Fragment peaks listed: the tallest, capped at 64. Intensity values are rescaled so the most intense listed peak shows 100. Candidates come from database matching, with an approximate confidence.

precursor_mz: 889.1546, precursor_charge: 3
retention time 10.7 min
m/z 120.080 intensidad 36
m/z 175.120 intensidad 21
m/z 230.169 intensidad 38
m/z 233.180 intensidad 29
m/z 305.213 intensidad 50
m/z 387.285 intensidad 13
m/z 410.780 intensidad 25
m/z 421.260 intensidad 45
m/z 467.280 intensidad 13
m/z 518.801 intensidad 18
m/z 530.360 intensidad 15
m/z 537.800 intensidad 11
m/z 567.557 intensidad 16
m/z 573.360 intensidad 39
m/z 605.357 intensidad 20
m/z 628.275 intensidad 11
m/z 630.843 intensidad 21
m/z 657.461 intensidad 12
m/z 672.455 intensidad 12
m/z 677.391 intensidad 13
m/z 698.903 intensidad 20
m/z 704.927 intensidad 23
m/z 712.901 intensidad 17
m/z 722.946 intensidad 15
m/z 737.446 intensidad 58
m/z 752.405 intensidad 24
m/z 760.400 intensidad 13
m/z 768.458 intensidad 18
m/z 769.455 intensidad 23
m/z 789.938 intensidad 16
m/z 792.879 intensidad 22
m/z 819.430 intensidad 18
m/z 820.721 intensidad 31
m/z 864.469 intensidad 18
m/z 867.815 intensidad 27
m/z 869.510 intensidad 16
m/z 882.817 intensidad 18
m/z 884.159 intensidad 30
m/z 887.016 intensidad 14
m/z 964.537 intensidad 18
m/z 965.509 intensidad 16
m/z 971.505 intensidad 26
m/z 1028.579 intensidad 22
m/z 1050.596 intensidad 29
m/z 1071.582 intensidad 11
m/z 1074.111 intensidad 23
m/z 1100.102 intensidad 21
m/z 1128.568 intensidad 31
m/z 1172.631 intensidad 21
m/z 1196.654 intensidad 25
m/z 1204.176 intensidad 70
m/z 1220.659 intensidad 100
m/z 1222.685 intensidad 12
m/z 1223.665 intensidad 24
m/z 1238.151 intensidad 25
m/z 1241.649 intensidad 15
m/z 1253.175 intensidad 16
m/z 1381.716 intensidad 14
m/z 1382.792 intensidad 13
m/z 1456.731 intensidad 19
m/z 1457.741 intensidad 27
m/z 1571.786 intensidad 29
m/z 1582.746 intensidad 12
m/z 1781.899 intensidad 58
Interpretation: [TMTpro]-M[Oxidation]K[TMTpro]PLDGSALYTGSALDFVR (99%)
Formula: C107[13C]14H195N25[15N]4O35S
Precursor mass error: -0.8 ppm
Cleavages seen: 11 of 18
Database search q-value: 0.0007
From protein: Collagen alpha-3(VI) chain (COL6A3, P12111)
Residues: 515-533
Measured neutral mass: 2664.442 Da
Residues whose order the peaks leave open: M1-K2, P3-L4, G6-S7, G12-D16
Annotation:
  120.080 imm F
  175.120 y1
  305.213 tag ion
  421.260 y3
  605.357 b5^2
  677.391 b7^2
  712.901 b8^2
  769.455 b9^2
  864.469 y8
  964.537 b13-18^2
  965.509 y9
  1128.568 y10
  1196.654 b17^2
  1223.665 y11-18
  1241.649 y11
  1381.716 y13-18
  1456.731 y14
  1457.741 y14 M+1
  1571.786 y15
  1781.899 y17

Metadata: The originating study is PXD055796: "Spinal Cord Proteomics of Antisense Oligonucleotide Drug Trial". Sample from Homo sapiens. The sample: run type: fraction series; material: spinal cord tissue; extract: high-pH reversed-phase peptide fraction; fraction: 24. The protease used was trypsin. Measured on Orbitrap Astral (HCD).